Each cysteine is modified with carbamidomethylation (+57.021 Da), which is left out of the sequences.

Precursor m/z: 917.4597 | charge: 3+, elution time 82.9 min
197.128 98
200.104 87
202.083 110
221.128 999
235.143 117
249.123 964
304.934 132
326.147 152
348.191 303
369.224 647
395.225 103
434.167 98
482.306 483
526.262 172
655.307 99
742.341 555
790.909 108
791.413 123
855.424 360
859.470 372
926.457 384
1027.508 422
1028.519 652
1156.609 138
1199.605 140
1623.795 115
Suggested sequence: none found
Precursor neutral mass: 2749.357 Da

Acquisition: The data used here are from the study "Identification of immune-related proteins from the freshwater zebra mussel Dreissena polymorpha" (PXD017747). organism=Dreissena polymorpha. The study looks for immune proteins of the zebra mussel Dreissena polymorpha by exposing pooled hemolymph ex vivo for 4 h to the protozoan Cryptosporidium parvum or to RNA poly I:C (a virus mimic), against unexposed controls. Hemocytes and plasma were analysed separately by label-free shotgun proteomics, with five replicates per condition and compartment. The protease here was trypsin. Measured on Q Exactive HF.